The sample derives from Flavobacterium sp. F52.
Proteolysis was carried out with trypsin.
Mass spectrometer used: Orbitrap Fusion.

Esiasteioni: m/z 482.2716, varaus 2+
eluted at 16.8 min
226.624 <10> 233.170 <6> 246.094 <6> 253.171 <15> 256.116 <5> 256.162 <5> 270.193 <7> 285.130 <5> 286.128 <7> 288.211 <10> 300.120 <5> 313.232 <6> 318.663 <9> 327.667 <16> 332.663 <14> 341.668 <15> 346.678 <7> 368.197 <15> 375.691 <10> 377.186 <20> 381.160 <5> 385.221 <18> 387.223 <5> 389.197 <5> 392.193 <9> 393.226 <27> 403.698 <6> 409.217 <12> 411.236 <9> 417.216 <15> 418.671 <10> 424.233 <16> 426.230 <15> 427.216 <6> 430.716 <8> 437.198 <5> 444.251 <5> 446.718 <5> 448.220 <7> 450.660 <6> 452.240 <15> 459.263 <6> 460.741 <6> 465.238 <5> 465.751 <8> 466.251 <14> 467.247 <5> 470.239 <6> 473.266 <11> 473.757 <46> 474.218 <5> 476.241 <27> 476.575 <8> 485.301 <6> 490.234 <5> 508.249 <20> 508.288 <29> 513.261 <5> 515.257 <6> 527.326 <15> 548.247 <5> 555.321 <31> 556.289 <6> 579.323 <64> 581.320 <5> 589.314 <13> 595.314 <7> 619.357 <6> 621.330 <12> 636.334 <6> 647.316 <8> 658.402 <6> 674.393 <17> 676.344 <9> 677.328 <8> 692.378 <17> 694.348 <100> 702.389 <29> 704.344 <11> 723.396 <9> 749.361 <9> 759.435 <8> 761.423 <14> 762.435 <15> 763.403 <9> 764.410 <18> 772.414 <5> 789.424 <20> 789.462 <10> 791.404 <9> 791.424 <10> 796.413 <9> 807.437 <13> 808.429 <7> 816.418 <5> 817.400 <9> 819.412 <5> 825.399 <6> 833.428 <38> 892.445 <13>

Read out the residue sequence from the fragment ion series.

Neutral precursor mass: 962.529 Da, from m/z 482.2716 at charge 2+.

Starting from water plus a proton (19.018), the y series reads from the C-terminus:
y(n) 409.217: +390.199 = an unassigned stretch
y(n) 508.288: +99.071 = V
y(n) 579.323: +71.035 = A
y(n) 694.348: +115.025 = D
Gap between the last y ion and the whole peptide (MH+): 269.19 = tentatively L/I + R, order unknown

b series, N-terminal residue first, counted from a proton (1.007):
b2 270.193: +269.186 = tentatively L/I + R, order unknown
b3 385.221: +115.028 = D
b5 555.321: +170.100 = tentatively A + V, or G + L/I, order unknown
b6 702.389: +147.068 = F
b7 789.424: +87.035 = S
Last b ion to whole peptide (MH+, less water): 156.10 = R

Putting the steps together: [269.186]DAVFSR. This is not a full sequence.

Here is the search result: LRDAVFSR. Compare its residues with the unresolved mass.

LR weighs 269.185, for the gap of 269.186.
Whole peptide: calculated 962.530 Da, measured 962.529.

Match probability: 99%
Peak assignments: 270.193 is b2; 368.197 is b3-NH3; 385.221 is b3; 392.193 is y3-NH3; 409.217 is y3; 417.216 is y7-NH3++; 473.266 is precursor-H2O++; 473.757 is precursor-NH3++; 508.288 is y4; 527.326 is a5; 555.321 is b5; 579.323 is y5; 674.393 is a6; 676.344 is y6-H2O; 677.328 is y6-NH3; 694.348 is y6; 702.389 is b6; 761.423 is a7; 789.424 is b7; 833.428 is y7-NH3